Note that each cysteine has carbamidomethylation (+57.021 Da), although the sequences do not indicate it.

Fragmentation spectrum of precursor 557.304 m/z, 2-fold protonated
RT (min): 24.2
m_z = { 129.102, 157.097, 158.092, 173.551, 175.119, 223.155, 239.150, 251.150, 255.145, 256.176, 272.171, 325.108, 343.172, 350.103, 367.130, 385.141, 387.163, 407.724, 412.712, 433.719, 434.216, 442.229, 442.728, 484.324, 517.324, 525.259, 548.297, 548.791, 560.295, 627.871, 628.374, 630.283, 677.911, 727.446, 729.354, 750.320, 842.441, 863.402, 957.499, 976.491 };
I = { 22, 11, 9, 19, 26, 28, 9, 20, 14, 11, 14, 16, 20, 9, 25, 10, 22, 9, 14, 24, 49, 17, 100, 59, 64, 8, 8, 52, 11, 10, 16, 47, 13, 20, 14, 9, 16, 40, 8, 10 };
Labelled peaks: 158.092 y1-NH3 | 175.119 y1 | 255.145 y2-NH3 | 272.171 y2 | 387.163 b3 | 412.712 b7-H2O 2+ | 484.324 y4 | 548.297 prec-H2O 2+ | 548.791 prec-NH3 2+ | 630.283 b5 | 727.446 y6 | 729.354 b6 | 842.441 b7 | 957.499 y8
Top hit: RDDKDVLPR, 99%
Modifications: none; Formula: C46H80N16O16; Calculated monoisotopic mass: 1112.5938 Da; Matched intensity: 36%; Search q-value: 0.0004; Measured neutral mass: 1112.593 Da; Residues whose order the peaks leave open: K4-D5

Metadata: Proteolysis: trypsin. Data were collected on Orbitrap Fusion.